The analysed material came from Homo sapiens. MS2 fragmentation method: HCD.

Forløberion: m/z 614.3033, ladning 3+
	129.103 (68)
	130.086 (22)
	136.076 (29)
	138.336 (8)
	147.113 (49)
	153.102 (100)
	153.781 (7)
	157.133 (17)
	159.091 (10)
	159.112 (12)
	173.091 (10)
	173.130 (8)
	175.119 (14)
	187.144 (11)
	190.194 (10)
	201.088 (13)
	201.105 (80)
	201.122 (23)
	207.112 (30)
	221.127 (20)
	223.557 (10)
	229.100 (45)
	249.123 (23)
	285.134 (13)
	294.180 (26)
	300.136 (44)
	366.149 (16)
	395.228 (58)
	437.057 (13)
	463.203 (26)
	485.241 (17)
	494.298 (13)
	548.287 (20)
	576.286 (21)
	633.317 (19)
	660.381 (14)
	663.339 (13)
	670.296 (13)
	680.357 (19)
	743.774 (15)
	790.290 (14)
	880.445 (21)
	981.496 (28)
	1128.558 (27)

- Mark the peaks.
  147.113 y1, 294.180 y2, 395.228 y3, 494.298 y4, 680.357 y6, 880.445 y8, 981.496 y9, 1128.558 y10, 633.317 y11 2+, 229.100 b2, 300.136 b3, 463.203 b4, 576.286 b5, 129.103 y1-H2O, 130.086 y1-NH3, 663.339 y6-NH3, 201.105 a2, 548.287 a5, 173.091 int. TA, 173.130 int. VT-CO, 201.088 int. AE, 201.122 int. VT, 221.127 int. FT-CO, 249.123 int. FT, 285.134 int. HF, 366.149 int. MAY, 136.076 imm Y

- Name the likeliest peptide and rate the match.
  PMAYIHFTAEGEVTFK [99%]

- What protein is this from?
  Endoplasmin (HSP90B1, P14625), residues 369 to 384.